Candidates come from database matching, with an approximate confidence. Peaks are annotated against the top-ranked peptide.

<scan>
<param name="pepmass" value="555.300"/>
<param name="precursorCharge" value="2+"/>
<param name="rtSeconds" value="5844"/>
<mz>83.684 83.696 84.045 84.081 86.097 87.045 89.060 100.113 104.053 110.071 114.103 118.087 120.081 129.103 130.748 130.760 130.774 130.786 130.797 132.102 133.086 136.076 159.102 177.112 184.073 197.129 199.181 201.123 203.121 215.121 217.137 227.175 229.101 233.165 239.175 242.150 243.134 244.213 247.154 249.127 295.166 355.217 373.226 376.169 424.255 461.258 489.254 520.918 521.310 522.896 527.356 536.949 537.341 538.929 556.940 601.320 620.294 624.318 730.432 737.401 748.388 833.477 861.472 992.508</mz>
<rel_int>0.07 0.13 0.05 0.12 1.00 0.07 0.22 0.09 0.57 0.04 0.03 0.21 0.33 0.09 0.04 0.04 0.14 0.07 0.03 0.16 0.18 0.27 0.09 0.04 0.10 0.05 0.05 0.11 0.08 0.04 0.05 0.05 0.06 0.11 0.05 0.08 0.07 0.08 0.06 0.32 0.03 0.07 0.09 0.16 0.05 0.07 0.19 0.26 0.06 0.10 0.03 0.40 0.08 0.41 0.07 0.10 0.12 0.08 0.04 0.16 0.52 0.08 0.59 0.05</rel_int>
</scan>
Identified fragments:
118.087,y1
249.127,y2
373.226,b3
601.320,b5
748.388,b6
861.472,b7
992.508,b8
355.217,b3-18
833.477,a7
229.101,int MP
376.169,int PMF
489.254,int PMFI
620.294,int PMFIM
84.081,imm(K-17)
86.097,imm(L/I)
104.053,imm(M)
120.081,imm(F)
Best match: KLMPMFIMV 0.99
PTMs: none; Monoisotopic mass: 1108.5847 Da; Matched intensity: 50%; Cleavages seen: 5 of 8; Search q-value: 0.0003; Source protein: Sodium/glucose cotransporter 1 (SLC5A1, P13866); Organism: Homo sapiens; Neutral mass: 1108.585 Da

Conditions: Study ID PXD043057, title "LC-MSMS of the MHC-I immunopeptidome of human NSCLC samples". Organism of origin: Homo sapiens. Sample details: material: lung tumor tissue; clinical group: non-small cell lung carcinoma; extract: MHC class I immunoprecipitation (W6/32), eluted peptides. The experiment did not involve protease digestion of the sample. Acquisition was done on orbitrap.